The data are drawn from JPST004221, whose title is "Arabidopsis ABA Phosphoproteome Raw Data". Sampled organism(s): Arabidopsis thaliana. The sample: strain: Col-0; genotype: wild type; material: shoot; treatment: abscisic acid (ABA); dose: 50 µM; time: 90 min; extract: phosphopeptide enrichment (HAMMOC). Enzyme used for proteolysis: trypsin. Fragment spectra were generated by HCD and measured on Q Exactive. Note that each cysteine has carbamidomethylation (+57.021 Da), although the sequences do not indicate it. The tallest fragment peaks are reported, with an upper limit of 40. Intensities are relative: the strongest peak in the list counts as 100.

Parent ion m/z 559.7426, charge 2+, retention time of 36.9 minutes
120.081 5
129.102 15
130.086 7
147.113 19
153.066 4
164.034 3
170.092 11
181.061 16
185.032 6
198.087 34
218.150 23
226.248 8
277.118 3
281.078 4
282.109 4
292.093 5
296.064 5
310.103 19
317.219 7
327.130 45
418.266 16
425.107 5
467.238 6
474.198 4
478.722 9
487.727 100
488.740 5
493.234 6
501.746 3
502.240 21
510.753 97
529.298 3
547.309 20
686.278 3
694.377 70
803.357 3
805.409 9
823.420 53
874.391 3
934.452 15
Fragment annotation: y1 +K 147.113 | y2 +A 218.150 | y3 +V 317.219 | y4 +T 418.266 | y5 +E 547.309 | y6 +F 694.377 | y7 +E 823.420 | b2 +S(ph)Q 296.064 | b3 +E 425.107 | y1-H2O 129.102 | y1-NH3 130.086 | y5-H2O 529.298 | y7-H2O 805.409 | y8-NH3 934.452 | y8-H2O++ 467.238 | b2-H3PO4 198.087 | b3-H3PO4 327.130 | b4-H3PO4 474.198 | b7-H3PO4 803.357 | b8-H3PO4 874.391 | precursor-H3PO4++ 510.753 | internal-EF 277.118 | F immonium 120.081
Peptide matches:
  S(ph)QEFETVAK (99%)
Mods: phosphorylation on S1
Molecular formula: C45H72N11O20P
Monoisotopic mass: 1117.4693 Da
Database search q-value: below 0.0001